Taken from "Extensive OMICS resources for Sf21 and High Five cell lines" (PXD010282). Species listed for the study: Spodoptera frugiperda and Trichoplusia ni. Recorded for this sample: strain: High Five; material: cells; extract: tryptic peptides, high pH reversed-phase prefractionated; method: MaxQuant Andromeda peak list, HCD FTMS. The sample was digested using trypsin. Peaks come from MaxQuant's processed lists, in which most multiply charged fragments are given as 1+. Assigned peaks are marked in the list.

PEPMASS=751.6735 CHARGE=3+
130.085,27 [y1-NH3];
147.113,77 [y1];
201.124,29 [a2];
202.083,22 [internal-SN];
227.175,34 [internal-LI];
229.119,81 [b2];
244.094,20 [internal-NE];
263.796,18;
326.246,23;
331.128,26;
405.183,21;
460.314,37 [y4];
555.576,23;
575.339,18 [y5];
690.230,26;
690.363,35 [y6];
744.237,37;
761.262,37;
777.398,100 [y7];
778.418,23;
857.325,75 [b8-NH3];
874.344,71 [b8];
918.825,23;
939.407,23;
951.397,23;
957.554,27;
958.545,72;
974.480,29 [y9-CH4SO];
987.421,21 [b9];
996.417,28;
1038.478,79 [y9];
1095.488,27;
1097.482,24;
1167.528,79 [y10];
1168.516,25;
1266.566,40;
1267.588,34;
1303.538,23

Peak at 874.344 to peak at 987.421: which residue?
It works out to 113.077, which fits leucine or isoleucine (L/I) (residue mass 113.084).

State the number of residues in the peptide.
20 residues.

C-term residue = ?
Residue: lysine (K).

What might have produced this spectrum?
{"IDEDSNEAIVENM[Oxidation]SDDSLIK": "99%"}

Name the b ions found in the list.
b2, b8 and b9.

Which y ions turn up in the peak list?
y1, y4, y5, y6, y7, y9 and y10.